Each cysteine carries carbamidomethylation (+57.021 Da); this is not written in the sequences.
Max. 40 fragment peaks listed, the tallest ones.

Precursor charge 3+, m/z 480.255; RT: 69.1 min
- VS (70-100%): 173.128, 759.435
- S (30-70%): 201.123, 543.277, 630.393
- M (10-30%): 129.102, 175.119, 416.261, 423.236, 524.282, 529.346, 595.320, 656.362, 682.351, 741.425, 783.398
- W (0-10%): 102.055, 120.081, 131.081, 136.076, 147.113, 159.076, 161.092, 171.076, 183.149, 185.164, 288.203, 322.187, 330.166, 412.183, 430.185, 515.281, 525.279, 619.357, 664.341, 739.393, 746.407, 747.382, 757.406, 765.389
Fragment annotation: 543.277 = b5; 682.351 = y6; 524.282 = y4; 595.320 = y5; 783.398 = y7; 656.362 = b6; 175.119 = y1; 423.236 = y3; 120.081 = imm F; 664.341 = y6-H2O; 739.393 = b7-H2O; 515.281 = a5; 765.389 = y7-H2O; 412.183 = b4-H2O; 102.055 = imm E; 322.187 = y2; 757.406 = b7
Suggested sequence: KEGDILTSATTFR
Certainty: confident, 99%
Other contenders: none
Matched intensity: 37%
Neutral mass: 1437.743 Da
Order not fixed by the main ion series: K1-I5

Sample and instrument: Proteins were proteolysed with trypsin. Fragmentation was carried out by HCD, with Orbitrap Exploris 480 as the instrument.